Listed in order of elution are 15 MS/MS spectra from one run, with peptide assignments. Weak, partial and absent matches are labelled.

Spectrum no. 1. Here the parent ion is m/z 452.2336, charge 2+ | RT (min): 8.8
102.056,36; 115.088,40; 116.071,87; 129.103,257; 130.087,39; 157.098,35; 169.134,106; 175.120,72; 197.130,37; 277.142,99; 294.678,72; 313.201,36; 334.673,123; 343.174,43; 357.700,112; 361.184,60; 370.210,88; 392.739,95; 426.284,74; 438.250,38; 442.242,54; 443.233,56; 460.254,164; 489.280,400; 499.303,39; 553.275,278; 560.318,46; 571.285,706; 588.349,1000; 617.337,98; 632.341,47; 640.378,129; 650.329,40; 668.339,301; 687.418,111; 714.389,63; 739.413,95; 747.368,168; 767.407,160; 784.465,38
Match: GVDDQTLR
ID confidence: strong
Fragment matches:
ion	m/z
a(2)	129.103
y(6)	747.368
y(1)	175.120
prec-H2O(2+)	443.233
y(5)	632.341
y(4)-H2O	499.303
b(2)	157.098
Probably mixed in: EGRLDPVVGREK, 3+, precursor 452.26. Ions: b(3) 343.174, y(4) 489.280, b(5) 571.285, y(5) 588.349, b(6) 668.339, y(6) 687.418, b(7) 767.407, y(7) 784.465

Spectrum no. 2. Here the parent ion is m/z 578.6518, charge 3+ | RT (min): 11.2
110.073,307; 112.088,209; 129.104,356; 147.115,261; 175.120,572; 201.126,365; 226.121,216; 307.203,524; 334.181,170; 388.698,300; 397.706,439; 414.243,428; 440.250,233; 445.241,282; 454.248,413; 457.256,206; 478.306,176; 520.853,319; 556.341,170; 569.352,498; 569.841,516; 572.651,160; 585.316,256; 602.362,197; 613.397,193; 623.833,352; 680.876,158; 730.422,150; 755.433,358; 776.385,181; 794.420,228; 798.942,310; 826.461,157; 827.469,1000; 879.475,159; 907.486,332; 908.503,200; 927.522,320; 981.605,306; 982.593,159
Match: HTRPSQSLPQGGIVEK
ID confidence: strong
Fragment matches:
ion	m/z
y(8)	827.469
b(7)(2+)	397.706
y(8)(2+)	414.243
b(8)(2+)	454.248
y(1)-H2O	129.104
b(12)(2+)	623.833
b(8)	907.486
y(15)(2+)	798.942
imm H	110.073
b(7)-H2O(2+)	388.698
b(8)-H2O(2+)	445.241
y(1)	147.115
b(15)(2+)	794.420
imm R-NH3	112.088
y(6)	602.362
b(7)-H2O	776.385
prec-H2O(3+)	572.651
y(7)	730.422

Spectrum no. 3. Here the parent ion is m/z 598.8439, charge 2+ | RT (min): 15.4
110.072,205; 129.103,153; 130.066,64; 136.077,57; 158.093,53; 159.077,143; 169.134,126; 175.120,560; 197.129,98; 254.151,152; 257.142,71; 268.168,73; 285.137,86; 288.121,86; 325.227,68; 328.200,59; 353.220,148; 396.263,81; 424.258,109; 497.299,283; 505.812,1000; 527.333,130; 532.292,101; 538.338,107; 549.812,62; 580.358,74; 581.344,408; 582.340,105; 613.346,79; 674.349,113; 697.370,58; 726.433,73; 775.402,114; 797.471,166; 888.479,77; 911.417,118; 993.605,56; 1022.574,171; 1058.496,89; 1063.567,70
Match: GEPVAIGRLER
ID confidence: weak
Fragment matches:
ion	m/z
y(9)(2+)	505.812
y(1)	175.120
y(9)-NH3(2+)	497.299
b(10)	1022.574
y(7)-NH3	797.471
a(2)	159.077
int(PV-CO)	169.134
int(PV)	197.129
y(5)-NH3	613.346
y(6)-NH3	726.433
int(PVA)	268.168
y(1)-NH3	158.093

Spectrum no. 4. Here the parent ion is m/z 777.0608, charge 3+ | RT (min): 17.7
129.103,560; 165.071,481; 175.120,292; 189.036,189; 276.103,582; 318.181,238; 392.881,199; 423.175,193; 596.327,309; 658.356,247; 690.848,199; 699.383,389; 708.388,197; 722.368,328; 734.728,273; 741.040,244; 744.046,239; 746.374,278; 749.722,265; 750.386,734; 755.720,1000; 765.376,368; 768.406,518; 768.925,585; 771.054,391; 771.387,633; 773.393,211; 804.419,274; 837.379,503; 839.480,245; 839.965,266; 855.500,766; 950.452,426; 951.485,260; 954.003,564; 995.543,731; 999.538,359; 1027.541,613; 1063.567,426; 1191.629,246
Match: M[+15.9949]QFNDTEKKKLLDEGM[+15.9949]LTR
ID confidence: strong
Fragment matches:
ion	m/z
y(17)-CH4SO(2+)	995.543
prec-NH3(3+)	771.387
y(17)(2+)	1027.541
b(2)	276.103
y(16)(2+)	954.003
y(7)	837.379
y(9)	1063.567
y(8)	950.452
prec-H2O(3+)	771.054
y(6)	722.368
y(10)(2+)	596.327
y(1)	175.120
b(13)(2+)	804.419
y(6)-CH4SO	658.356
y(10)	1191.629
y(14)(2+)	839.480
b(3)	423.175

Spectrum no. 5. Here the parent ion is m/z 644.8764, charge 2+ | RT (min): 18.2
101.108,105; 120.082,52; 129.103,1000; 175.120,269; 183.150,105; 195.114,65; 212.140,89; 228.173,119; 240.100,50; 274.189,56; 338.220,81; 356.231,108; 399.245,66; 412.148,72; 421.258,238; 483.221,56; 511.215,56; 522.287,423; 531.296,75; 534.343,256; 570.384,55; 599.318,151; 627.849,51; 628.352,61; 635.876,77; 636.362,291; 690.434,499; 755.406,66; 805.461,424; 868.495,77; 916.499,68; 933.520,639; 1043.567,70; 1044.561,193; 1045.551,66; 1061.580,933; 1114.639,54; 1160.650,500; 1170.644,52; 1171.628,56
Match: KVQQDGVIFVR
ID confidence: very strong
Fragment matches:
ion	m/z
y(9)	1061.580
y(8)	933.520
y(10)	1160.650
y(6)	690.434
y(7)	805.461
y(9)-H2O(2+)	522.287
prec-NH3(2+)	636.362
y(1)	175.120
y(4)	534.343
y(3)	421.258
y(9)-NH3	1044.561
b(5)	599.318
b(2)	228.173
b(3)	356.231
a(1)	101.108
b(3)-H2O	338.220
b(8)	868.495
prec-H2O(2+)	635.876
y(9)(2+)	531.296
y(9)-H2O	1043.567
y(8)-NH3	916.499
b(7)	755.406
y(2)	274.189
b(10)	1114.639
imm F	120.082

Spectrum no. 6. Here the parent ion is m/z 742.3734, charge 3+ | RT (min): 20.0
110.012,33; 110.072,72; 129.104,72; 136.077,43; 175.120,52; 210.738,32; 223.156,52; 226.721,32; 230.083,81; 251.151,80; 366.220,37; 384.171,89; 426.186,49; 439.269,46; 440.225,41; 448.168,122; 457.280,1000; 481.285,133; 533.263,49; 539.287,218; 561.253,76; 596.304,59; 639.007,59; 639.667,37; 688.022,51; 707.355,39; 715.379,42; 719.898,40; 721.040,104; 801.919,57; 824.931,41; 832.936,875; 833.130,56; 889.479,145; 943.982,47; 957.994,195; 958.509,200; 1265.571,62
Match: YM[+15.9949]HLPEAVITTPMREHQR
ID confidence: weak
Fragment matches:
ion	m/z
y(14)(2+)	832.936
y(15)(2+)	889.479
b(3)	448.168
prec-CH4SO(3+)	721.040
b(3)-CH4SO	384.171
b(4)	561.253
imm H	110.072
y(16)(3+)	639.007
y(1)	175.120
y(17)(3+)	688.022
imm Y	136.077

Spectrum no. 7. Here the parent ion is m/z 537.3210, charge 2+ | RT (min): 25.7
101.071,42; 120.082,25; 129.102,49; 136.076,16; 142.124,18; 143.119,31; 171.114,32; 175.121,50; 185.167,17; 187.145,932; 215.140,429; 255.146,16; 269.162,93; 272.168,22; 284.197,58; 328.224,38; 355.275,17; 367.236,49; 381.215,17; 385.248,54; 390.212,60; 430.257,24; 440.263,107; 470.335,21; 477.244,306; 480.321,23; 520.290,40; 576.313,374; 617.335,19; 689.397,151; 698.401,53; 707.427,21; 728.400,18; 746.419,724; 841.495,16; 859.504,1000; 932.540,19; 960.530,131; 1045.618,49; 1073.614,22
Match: TILGLVSSQR
ID confidence: very strong
Fragment matches:
ion	m/z
y(8)	859.504
a(2)	187.145
y(7)	746.419
b(2)	215.140
y(5)	576.313
y(4)	477.244
y(6)	689.397
y(3)	390.212
int(ILG)	284.197
b(4)	385.248
y(1)	175.121
b(4)-H2O	367.236
imm Q	101.071
b(3)	328.224
int(LG)	171.114
int(LG-CO)	143.119
y(8)(2+)	430.257
b(5)-H2O	480.321
y(8)-H2O	841.495
Probably mixed in: TLGRFQLSGIPPAPR, 3+, precursor 537.31. Ions: y(4) 440.263, y(7) 707.427, b(9) 960.530, b(10) 1073.614

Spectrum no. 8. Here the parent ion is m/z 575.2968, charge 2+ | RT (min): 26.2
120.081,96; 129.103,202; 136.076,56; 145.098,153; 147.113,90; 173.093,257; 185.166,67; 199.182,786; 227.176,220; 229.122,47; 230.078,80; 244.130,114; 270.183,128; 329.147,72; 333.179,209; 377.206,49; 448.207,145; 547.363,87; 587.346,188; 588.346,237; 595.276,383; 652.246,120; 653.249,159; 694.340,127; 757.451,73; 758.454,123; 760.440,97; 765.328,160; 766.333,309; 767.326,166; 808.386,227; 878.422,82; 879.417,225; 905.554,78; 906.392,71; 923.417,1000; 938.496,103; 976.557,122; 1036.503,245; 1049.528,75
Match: LLDNVFDGEK
ID confidence: very strong
Fragment matches:
ion	m/z
y(8)	923.417
a(2)	199.182
y(5)	595.276
y(9)	1036.503
y(7)	808.386
b(2)	227.176
y(3)	333.179
y(1)-H2O	129.103
y(4)	448.207
y(6)	694.340
imm F	120.081
y(1)	147.113
int(DN)	230.078
int(DNV)	329.147
y(8)-NH3	906.392
int(LD)	229.122
Probably mixed in: TAAFGIPITEK, 2+, precursor 574.32. Ions: b(2) 173.093, b(3) 244.130, y(3) 377.206, y(5) 587.346, y(7) 757.451

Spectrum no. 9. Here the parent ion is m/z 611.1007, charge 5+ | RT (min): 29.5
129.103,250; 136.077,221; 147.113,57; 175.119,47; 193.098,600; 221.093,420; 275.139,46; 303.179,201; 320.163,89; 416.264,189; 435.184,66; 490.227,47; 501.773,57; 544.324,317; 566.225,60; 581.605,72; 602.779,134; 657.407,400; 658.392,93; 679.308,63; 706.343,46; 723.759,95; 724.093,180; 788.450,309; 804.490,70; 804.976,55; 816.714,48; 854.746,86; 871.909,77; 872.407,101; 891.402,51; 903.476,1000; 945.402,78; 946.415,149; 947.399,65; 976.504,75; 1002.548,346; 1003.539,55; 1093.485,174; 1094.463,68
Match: GYGGGVIGRYTDLPEEYPHVAEFHTMR
ID confidence: weak
Fragment matches:
ion	m/z
a(2)	193.098
b(2)	221.093
imm Y	136.077
y(14)(2+) iso1	872.407
y(14)(2+)	871.909
y(14)(3+)	581.605
y(7)	891.402
y(20)(3+)	816.714
y(1)	175.119
Probably mixed in: GYVDMLQIGAR, 2+, precursor 611.82. Ions: y(3) 303.179, b(3) 320.163, y(4) 416.264, y(5) 544.324, b(5) 566.225, y(6) 657.407, y(7) 788.450, y(8) 903.476, y(9) 1002.548

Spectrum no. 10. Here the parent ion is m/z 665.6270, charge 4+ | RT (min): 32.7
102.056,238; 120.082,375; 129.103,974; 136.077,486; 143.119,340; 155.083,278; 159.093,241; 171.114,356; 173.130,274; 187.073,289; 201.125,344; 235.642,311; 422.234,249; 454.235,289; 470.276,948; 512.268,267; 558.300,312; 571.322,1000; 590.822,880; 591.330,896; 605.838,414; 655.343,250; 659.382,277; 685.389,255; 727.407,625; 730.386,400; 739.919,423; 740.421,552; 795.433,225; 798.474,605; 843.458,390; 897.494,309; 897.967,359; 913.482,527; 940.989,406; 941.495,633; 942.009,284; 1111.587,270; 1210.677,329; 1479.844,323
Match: AKGVSLELPTDVVVAPGLGEGVTPTPR
ID confidence: strong
Fragment matches:
ion	m/z
y(5)	571.322
y(4)	470.276
y(12)(2+)	590.822
y(7)	727.407
b(8)	798.474
b(15)(2+)	740.421
y(9)	913.482
b(12)(2+)	605.838
int(VA)	171.114
int(SL)	201.125
int(VA-CO)	143.119
b(12)	1210.677
b(15)	1479.844
y(4)(2+)	235.642
int(GE)	187.073
int(PG)	155.083
int(SL-CO)	173.130
b(11)	1111.587
b(7)	685.389
imm E	102.056

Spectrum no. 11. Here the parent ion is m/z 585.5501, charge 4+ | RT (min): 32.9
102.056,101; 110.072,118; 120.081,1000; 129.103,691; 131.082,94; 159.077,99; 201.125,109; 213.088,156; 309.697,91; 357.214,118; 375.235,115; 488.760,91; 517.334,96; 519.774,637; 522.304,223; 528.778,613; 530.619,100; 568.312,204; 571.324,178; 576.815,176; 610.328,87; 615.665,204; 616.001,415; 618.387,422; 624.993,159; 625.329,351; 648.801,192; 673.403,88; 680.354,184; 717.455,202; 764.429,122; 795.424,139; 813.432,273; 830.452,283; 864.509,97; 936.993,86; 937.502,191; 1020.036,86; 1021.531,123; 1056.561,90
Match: SAVANAEHNLELNPDELFVTR
ID confidence: strong
Fragment matches:
ion	m/z
imm F	120.081
y(4)	522.304
y(6)	764.429
imm H	110.072
y(3)	375.235
imm E	102.056
b(2)	159.077
a(2)	131.082
y(8)(2+)	488.760

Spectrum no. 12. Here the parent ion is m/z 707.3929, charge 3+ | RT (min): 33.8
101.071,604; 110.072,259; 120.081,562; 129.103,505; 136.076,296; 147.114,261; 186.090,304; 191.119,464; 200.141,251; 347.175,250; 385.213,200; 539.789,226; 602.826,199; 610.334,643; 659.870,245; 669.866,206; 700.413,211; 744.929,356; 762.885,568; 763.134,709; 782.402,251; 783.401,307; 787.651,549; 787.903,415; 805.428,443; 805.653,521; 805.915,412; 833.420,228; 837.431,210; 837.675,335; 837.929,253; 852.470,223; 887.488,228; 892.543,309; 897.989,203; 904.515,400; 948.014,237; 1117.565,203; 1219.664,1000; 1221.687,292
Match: AFQAGVIDVPFAPSRFNVGK
ID confidence: strong
Fragment matches:
ion	m/z
y(11)	1219.664
y(11)(2+)	610.334
imm Q	101.071
imm F	120.081
y(1)-H2O	129.103
a(2)	191.119
y(8)	904.515
y(1)	147.114
b(3)	347.175
y(12)(2+)	659.870
y(17)(2+)	887.488
int(GVID)	385.213

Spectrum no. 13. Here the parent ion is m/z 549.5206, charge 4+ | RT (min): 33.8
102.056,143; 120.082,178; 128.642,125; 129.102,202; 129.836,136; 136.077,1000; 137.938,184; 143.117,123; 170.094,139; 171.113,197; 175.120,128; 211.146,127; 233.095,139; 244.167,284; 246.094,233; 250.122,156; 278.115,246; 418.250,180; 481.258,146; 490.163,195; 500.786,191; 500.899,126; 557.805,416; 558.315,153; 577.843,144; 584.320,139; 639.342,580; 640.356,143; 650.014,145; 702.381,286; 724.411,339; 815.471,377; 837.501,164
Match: NMEDIDSIYNYINTHKPK
ID confidence: strong
Fragment matches:
ion	m/z
imm Y	136.077
y(10)(2+)	639.342
y(9)(2+)	557.805
y(6)	724.411
y(2)	244.167
int(YN)	278.115
b(2)	246.094
y(1)-H2O	129.102
b(4)	490.163
y(8)(2+)	500.786
y(7)	837.501
int(YN-CO)	250.122
int(NTHK)	481.258
imm E	102.056

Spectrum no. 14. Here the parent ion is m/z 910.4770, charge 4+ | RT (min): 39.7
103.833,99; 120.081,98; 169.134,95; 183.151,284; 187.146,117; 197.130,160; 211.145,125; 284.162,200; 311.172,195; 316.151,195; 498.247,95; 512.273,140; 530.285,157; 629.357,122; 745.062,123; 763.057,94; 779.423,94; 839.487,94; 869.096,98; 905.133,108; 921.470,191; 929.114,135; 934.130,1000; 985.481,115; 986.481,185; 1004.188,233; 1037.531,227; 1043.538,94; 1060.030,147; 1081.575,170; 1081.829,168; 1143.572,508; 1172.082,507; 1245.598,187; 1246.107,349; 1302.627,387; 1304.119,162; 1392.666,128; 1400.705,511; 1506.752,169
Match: LTSVEVPIPVNFGPAFEGETIRKGDTYVEFGGGR
ID confidence: strong
Fragment matches:
ion	m/z
y(26)(3+)	934.130
y(26)(2+)	1400.705
y(21)(2+)	1143.572
y(22)(2+)	1172.082
y(24)(2+)	1302.627
y(23)(2+) iso1	1246.107
int(PI-CO)	183.151
y(28)(3+)	1004.188
b(3)-H2O	284.162
int(PVN)	311.172
int(SVE)	316.151
y(17)(2+)	921.470
y(23)(2+)	1245.598
b(2)-H2O	197.130
b(5)	530.285
b(5)-H2O	512.273
int(PI)	211.145
b(6)	629.357
a(2)	187.146
y(9)	985.481
imm F	120.081
b(8)	839.487

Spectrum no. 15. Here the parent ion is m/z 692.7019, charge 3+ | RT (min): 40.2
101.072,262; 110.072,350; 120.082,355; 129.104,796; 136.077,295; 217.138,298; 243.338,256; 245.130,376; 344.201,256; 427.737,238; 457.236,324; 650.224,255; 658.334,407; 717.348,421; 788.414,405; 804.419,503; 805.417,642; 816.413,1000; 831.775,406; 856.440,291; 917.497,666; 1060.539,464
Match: DRSLMNVPFVIGSAELEAK
ID confidence: strong
Fragment matches:
ion	m/z
b(7)	816.413
y(1)-H2O	129.104
y(9)	917.497
y(8)	804.419
b(9)	1060.539
b(6)	717.348
a(7)	788.414
int(PF)	245.130
imm F	120.082
b(8)(2+)	457.236
int(PF-CO)	217.138
int(VPF)	344.201

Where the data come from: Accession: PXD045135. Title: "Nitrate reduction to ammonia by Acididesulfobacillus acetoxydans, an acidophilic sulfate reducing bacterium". Organism of origin: Acididesulfobacillus acetoxydans. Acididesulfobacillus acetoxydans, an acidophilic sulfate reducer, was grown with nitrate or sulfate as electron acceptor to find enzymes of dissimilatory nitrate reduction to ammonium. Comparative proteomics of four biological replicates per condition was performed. Recorded for this sample: strain: DSM 29876; material: cells; medium: anoxic basal medium with glycerol and yeast extract; time: mid-exponential phase; treatment: sulfate as electron acceptor (20 mM sulfate). Digestion: trypsin. MS/MS on Orbitrap Exploris 480, fragmentation by HCD.